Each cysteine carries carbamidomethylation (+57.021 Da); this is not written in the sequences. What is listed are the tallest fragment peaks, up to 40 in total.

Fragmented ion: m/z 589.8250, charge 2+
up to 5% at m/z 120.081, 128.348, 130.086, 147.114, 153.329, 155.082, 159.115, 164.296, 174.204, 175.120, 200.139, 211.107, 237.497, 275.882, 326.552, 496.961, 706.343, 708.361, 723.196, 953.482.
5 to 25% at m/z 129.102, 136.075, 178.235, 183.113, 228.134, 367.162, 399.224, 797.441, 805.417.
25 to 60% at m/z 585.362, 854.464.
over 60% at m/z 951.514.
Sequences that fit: {"LNPGPDPELVK": "99%"}
Formula: C53H87N13O17; Protein match: Condensin complex subunit 1 (LOC113499036, A0A7E5W3F9); Position in protein: 463-473; Species: Trichoplusia ni; Neutral mass: 1177.635 Da; Order taken from the database: L1-N2, P5-D6, P7-V10
Labelled peaks: y(1)-H2O = 129.10, y(1)-NH3 = 130.09, y(1) = 147.11, internal-PG = 155.08, a(2) = 200.14, b(2)-NH3 = 211.11, b(2) = 228.13, internal-PGPD = 367.16, y(7)²⁺ = 399.22, y(5) = 585.36, y(7) = 797.44, y(8) = 854.46, y(9) = 951.51

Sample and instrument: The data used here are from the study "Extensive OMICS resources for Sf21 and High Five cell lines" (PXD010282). Species listed for the study: Spodoptera frugiperda and Trichoplusia ni. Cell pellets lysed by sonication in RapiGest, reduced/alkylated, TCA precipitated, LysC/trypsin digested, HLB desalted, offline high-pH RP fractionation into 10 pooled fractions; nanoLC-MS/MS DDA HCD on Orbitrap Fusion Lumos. The sample: strain: High Five; material: cells; extract: tryptic peptides, high pH reversed-phase prefractionated; method: MaxQuant Andromeda peak list, HCD FTMS. Digestion: trypsin. The software merged each recognised isotope cluster into one peak at charge 1.